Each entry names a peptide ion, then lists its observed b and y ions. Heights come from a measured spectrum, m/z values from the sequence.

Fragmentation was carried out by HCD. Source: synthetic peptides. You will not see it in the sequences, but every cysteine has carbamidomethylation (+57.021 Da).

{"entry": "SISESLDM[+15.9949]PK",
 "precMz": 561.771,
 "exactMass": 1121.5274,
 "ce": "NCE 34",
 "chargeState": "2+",
 "msms": [[922.419,100,"y8"],[201.123,72,"b2"],[147.113,63,"y1"],[706.344,58,"y6"],[244.166,46,"y2"],[506.228,28,"y4"],[619.312,23,"y5"],[391.201,21,"y3"],[835.387,17,"y7"],[288.155,13,"b3"]]}

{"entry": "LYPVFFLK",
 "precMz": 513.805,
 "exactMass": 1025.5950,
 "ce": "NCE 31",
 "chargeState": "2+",
 "msms": [[750.455,100,"y6"],[375.731,81,"y6++"],[554.334,39,"y4"],[653.402,17,"y5"],[407.265,12,"y3"],[277.155,10,"b2"],[147.113,9,"y1"],[260.197,8,"y2"]]}

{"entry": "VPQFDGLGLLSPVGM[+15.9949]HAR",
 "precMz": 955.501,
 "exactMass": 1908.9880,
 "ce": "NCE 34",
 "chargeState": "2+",
 "msms": [[870.425,100,"y8"],[1153.615,97,"y11"],[783.393,88,"y7"],[983.509,82,"y9"],[587.272,58,"y5"],[587.282,58,"b5"],[1323.720,47,"y13"],[1323.731,47,"b13"],[325.187,41,"b3"],[197.128,38,"b2"],[905.967,35,"y17++"],[175.119,32,"y1"],[383.215,30,"y3"],[1096.593,26,"y10"],[1585.816,26,"y15"],[1438.747,24,"y14"],[246.156,19,"y2"],[757.388,18,"b7"],[472.255,17,"b4"],[814.409,15,"b8"],[644.304,14,"b6"],[927.493,13,"b9"],[1266.699,12,"y12"],[1713.874,10,"y16"],[530.250,8,"y4"],[686.340,4,"y6"],[1040.578,4,"b10"]]}

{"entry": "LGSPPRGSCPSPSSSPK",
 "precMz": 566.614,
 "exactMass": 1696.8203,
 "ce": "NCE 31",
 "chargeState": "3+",
 "msms": [[792.875,100,"y16++"],[720.849,88,"y14++"],[602.314,62,"y6"],[764.365,52,"y15++"],[672.322,41,"y13++"],[171.113,32,"b2"],[786.399,27,"y8"],[147.113,23,"y1"],[244.166,17,"y2"],[258.145,14,"b3"],[689.346,13,"y7"],[301.661,12,"y6++"],[393.703,11,"y8++"],[505.262,10,"y5"],[912.436,7,"b9"],[548.764,6,"b11++"],[517.235,4,"y10++"],[331.198,4,"y3"]]}

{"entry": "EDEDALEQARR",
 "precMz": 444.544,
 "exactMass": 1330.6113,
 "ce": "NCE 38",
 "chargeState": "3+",
 "msms": [[422.243,100,"y7++"],[386.725,56,"y6++"],[175.119,45,"y1"],[479.757,42,"y8++"],[330.183,39,"y5++"],[265.662,31,"y4++"],[245.077,21,"b2"],[544.278,19,"y9++"],[659.358,7,"y5"],[601.792,7,"y10++"],[530.316,6,"y4"],[402.257,4,"y3"],[201.632,2,"y3++"]]}